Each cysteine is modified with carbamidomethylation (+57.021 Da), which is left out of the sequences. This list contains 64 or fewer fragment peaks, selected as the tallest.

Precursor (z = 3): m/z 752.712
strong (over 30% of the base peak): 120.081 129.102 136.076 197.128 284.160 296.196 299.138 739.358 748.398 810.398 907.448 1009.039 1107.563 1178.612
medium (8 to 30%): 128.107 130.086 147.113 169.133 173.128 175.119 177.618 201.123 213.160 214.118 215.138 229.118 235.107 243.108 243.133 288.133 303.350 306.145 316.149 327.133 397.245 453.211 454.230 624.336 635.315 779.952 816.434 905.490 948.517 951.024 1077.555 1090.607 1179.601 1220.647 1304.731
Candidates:
* FSAFIEELGLNQPAN(deam)GTAFTK 98%
Chemical formula: C103H154N24O33
Backbone bonds with an ion: 10 of 20
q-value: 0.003
Protein match: Carbamoyl phosphate synthase large chain (carB, B9L7I5)
Location: 671-691
Measured neutral mass: 2255.114 Da
Order not fixed by the main ion series: F1-S2, I5-L10, N11-Q12, T17-T20
Fragment annotation: [(120.081, "Imm-F"), (129.102, "y1-H2O"), (130.086, "y1-NH3"), (147.113, "y1"), (235.107, "b2"), (284.160, "y5++"), (288.133, "b3-H2O"), (306.145, "b3"), (453.211, "b4"), (454.230, "y9++"), (624.336, "y6"), (739.358, "y7"), (810.398, "y8"), (907.448, "y9"), (1107.563, "b10")]

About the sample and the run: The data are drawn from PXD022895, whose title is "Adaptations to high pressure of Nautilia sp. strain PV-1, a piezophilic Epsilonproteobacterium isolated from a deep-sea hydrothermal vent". The specimen is from Nautilia sp. PV-1. The sample: strain: PV-1; material: cells; genome: NZ_CP026530. The proteins had been digested by trypsin. Data acquired on Q Exactive HF.